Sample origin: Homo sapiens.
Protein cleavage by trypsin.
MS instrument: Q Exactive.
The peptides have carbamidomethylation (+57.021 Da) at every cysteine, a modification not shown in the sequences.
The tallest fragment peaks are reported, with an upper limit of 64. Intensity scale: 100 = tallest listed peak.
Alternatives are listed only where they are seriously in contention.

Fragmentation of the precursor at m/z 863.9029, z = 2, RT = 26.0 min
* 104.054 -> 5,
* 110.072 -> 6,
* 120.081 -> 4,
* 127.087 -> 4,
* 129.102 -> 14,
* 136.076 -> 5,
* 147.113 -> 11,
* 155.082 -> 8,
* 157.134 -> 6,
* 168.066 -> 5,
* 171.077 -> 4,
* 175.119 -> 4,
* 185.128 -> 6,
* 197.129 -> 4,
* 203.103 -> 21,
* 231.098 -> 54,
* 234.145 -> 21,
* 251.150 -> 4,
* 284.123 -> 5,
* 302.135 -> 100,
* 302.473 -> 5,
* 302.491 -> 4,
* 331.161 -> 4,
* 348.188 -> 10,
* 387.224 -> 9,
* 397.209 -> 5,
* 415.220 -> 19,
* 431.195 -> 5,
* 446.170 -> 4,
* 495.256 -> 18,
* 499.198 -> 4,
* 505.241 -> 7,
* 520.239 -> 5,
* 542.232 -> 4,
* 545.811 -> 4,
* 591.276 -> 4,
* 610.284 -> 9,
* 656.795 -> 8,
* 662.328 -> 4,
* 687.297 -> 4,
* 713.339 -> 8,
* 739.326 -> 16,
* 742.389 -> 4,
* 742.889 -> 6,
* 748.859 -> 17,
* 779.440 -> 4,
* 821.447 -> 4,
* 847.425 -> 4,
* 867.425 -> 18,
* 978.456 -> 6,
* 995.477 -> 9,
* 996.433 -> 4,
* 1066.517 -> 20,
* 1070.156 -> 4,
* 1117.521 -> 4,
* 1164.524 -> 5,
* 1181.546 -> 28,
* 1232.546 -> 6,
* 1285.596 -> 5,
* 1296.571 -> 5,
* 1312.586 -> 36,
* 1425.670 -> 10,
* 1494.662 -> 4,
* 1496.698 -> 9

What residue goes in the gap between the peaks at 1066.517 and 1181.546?
Observed difference: 115.029. Matching residue: aspartate (D). Residue mass: 115.027.

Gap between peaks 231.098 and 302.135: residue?
gap=71.037; residue=alanine (A); residue mass=71.037

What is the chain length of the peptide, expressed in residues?
15 residues long.

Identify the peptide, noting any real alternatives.
TEALMDAQKEDFNSK (0.99)

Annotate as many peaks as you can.
104.054 [immonium M], 120.081 [immonium F], 129.102 [y1-H2O], 147.113 [y1], 157.134 [internal AL-CO], 185.128 [internal AL], 203.103 [a2], 231.098 [b2], 234.145 [y2], 284.123 [b3-H2O], 302.135 [b3], 331.161 [y3-NH3], 348.188 [y3], 387.224 [a4], 397.209 [b4-H2O], 415.220 [b4], 431.195 [internal ALMD], 446.170 [internal MDAQ], 495.256 [y4], 520.239 [internal KEDF], 591.276 [y10²⁺], 610.284 [y5], 656.795 [y11²⁺], 713.339 [y12²⁺], 739.326 [y6], 748.859 [y13²⁺], 867.425 [y7], 978.456 [y8-NH3], 995.477 [y8], 1066.517 [y9], 1117.521 [b10], 1164.524 [y10-NH3], 1181.546 [y10], 1232.546 [b11], 1312.586 [y11], 1425.670 [y12], 1496.698 [y13]

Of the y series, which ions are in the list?
y1, y2, y3, y4, y5, y6, y7, y8, y9, y10, y11, y12 and y13.

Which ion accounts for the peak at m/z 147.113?
The peak at m/z 147.113 comes from y1, that is, the last residue (K), charge 1+.

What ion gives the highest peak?
m/z 302.135 = b3; the first 3 residues (TEA), charge 1+.

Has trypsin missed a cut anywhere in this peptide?
1, on the C-terminal side of K9.